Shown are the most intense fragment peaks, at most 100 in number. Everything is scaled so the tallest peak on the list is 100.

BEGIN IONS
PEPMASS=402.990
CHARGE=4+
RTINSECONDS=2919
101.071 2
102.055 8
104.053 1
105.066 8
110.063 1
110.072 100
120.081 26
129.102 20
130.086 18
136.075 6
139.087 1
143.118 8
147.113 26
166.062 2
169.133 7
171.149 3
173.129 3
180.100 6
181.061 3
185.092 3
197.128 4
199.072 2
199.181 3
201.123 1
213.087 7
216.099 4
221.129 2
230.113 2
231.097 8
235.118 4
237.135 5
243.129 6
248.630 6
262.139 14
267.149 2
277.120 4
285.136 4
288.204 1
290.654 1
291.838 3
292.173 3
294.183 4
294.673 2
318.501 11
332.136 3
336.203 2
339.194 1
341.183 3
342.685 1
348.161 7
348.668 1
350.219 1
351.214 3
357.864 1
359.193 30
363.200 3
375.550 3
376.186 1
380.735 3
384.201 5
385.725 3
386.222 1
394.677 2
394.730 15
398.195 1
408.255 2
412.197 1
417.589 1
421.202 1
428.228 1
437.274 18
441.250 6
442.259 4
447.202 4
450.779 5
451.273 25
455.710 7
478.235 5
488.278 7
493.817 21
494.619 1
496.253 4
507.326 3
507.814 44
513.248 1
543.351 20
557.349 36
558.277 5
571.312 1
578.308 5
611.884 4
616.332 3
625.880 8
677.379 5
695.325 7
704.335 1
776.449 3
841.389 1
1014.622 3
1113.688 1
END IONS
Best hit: RFRQLSILVHPDK
How sure: 0.99
Could also be: nothing close
Mods: none | Explained intensity: 61% | Protein: DnaJ homolog subfamily C member 8 (Dnajc8, Q6NZB0) | Location: 76-88 | Organism: Mus musculus | Measured neutral mass: 1607.931 Da
Peak identities: y1 at 147.11 | y2 at 262.14 | y3 at 359.19 | y3++ at 180.10 | y4 at 496.25 | y4++ at 248.63 | b4++ at 294.67 | b5++ at 351.21 | b6++ at 394.73 | b7++ at 451.27 | b8 at 1014.62 | b8++ at 507.81 | b9 at 1113.69 | b9++ at 557.35 | b10++ at 625.88 | b10+++ at 417.59 | b12+++ at 488.28 | y1-H2O at 129.10 | y1-NH3 at 130.09 | y3-H2O at 341.18 | y4-H2O at 478.24 | b4-NH3 at 571.31 | b6-H2O++ at 385.73 | b6-NH3++ at 386.22 | int(LS-CO) at 173.13 | int(PD-CO) at 185.09 | int(LS) at 201.12 | int(PD) at 213.09 | int(HP) at 235.12 | int(VH) at 237.14 | int(LVH) at 350.22 | imm(Q) at 101.07 | imm(H) at 110.07 | imm(F) at 120.08

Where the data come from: The biological source of the sample is Mus musculus. Experimental condition: strain: C57BL/10J; extract: SDS lysate, MED FASP LysC and trypsin digest. Protease for the digest: trypsin. The measurements used Q Exactive HF as the mass spectrometer and HCD for fragmentation.